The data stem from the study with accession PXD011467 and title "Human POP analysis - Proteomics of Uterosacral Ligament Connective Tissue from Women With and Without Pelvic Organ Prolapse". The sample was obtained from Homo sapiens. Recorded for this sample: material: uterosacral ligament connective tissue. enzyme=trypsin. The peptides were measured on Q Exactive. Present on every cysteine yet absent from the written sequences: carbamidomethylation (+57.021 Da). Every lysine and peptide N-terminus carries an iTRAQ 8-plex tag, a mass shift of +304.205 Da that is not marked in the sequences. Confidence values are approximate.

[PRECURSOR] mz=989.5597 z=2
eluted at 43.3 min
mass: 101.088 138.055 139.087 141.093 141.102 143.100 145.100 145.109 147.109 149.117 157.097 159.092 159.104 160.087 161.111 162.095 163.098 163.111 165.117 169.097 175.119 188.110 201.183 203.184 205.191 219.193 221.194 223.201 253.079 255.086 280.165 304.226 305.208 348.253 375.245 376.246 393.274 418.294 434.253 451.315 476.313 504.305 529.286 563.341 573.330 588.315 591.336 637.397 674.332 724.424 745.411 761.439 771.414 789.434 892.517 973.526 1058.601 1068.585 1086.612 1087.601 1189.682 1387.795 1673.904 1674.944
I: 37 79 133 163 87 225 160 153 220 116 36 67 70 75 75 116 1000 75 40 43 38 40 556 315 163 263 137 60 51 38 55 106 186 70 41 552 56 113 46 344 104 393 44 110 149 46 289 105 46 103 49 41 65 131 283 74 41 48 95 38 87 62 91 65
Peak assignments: y1 +K at 451.315 | y2 +W at 637.397 | y3 +S at 724.424 | y5 +PA at 892.517 | y8 +PSL at 1189.682 | y10 +PT at 1387.795 | b1 +A at 376.246 | b2 +Q at 504.305 | b3 +S at 591.336 | b5 +PT at 789.434 | b7 +PS at 973.526 | b8 +L at 1086.612 | b3-H2O at 573.330 | b5-H2O at 771.414 | b8-H2O at 1068.585 | a1 at 348.253 | a2 at 476.313 | a3 at 563.341 | a5 at 761.439 | a8 at 1058.601 | immonium W at 159.092 | tag ion at 305.208
Peptide candidates:
- AQSPTPSLPASWK (confidence 99%)
Mods: only the fixed ones
Explained intensity: 39%
Cleavages seen: 9 of 12
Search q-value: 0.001